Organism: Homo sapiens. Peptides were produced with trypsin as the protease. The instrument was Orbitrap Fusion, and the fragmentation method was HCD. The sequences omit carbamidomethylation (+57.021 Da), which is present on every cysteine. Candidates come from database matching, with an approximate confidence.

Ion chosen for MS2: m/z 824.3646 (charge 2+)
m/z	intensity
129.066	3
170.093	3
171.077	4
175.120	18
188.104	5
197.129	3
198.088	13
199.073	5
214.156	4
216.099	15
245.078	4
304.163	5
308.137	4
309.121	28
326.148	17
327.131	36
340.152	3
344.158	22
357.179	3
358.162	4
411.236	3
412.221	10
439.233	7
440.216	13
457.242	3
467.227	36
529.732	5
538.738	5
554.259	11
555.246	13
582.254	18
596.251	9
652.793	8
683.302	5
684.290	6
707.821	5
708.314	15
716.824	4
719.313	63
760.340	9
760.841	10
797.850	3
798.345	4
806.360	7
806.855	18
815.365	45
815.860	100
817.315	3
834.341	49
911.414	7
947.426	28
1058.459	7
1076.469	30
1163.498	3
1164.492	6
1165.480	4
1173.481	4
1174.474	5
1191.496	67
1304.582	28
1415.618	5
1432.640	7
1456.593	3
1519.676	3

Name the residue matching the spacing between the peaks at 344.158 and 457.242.
That is a gap of 113.084, so it matches leucine or isoleucine (L/I) (residue mass 113.084).

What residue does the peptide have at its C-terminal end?
It is arginine (R).

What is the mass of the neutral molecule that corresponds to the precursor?
A neutral mass of 1646.715 Da follows from (m/z − 1.00728) × 2.

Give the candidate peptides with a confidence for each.
QSQIDEIDHDYER (99%)

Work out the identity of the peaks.
y1 175.120, y2 304.163, y3 467.227, y4 582.254, y5 719.313, y6 834.341, y7 947.426, y8 1076.469, y8²⁺ 538.738, y9 1191.496, y9²⁺ 596.251, y10 1304.582, y10²⁺ 652.793, y11 1432.640, y11²⁺ 716.824, y12 1519.676, y12²⁺ 760.340, b2 216.099, b3 344.158, b4 457.242, y6-NH3 817.315, y8-H2O 1058.459, y8-H2O²⁺ 529.732, y9-H2O 1173.481, y9-NH3 1174.474, y11-NH3 1415.618, y11-H2O²⁺ 707.821, y11-NH3²⁺ 708.314, b2-H2O 198.088, b2-NH3 199.073, b3-H2O 326.148, b3-NH3 327.131, b4-H2O 439.233, b4-NH3 440.216, b5-H2O 554.259, b5-NH3 555.246, b6-H2O 683.302, b6-NH3 684.290, b8-H2O 911.414, b10-H2O 1163.498, b10-NH3 1164.492, b12-NH3 1456.593, a2 188.104, prec-H2O²⁺ 815.365, prec-NH3²⁺ 815.860, internal DE 245.078, internal IDE-H2O 340.152, internal QID 357.179, internal IDE 358.162, y12²⁺ isotope 760.841

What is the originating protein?
Receptor-interacting serine/threonine-protein kinase 1 (RIPK1, Q13546), residues 609 to 621.

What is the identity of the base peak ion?
The identity of the m/z 815.860 peak is prec-NH3²⁺: the whole peptide after loss of ammonia.